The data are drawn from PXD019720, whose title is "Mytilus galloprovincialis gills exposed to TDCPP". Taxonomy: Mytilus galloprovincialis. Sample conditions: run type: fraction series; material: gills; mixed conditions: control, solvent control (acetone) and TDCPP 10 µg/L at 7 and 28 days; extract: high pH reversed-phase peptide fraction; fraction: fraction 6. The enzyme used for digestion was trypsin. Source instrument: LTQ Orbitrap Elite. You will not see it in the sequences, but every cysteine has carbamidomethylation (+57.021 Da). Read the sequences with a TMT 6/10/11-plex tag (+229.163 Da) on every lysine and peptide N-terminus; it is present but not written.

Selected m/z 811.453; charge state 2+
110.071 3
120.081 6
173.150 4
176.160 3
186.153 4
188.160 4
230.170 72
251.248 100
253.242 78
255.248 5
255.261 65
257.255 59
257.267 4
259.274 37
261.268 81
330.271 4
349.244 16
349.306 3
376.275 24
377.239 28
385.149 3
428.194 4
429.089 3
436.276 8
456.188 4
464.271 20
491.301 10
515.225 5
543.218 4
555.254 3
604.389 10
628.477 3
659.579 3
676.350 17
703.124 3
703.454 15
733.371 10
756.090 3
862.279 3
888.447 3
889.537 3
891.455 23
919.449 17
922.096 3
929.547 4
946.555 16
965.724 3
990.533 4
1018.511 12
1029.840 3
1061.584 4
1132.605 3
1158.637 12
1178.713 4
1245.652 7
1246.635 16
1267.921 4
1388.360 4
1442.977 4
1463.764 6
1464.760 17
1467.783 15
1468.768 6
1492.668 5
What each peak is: y1 (376.275), y2 (491.301), y3 (604.389), y4 (703.454), y5 (889.537), y6 (946.555), y7 (1061.584), y8 (1158.637), b1 (377.239), b2 (464.271), b4 (676.350), b5 (733.371), b6 (919.449), b7 (1018.511), b9 (1246.635), a1 (349.244), a2 (436.276), a6 (891.455), internal-PDGW (456.188), internal-PDGWV (555.254), immonium F (120.081), intact tag (230.170)
Candidates: {"FSPDGWVLDK": 0.99}
Modifications: only the fixed ones
Molecular formula: C71[13C]8H118N14[15N]2O20
Calculated mass: 1620.8917 Da
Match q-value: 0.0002
Protein's organism: Mytilus galloprovincialis
Stretches of unproven order: none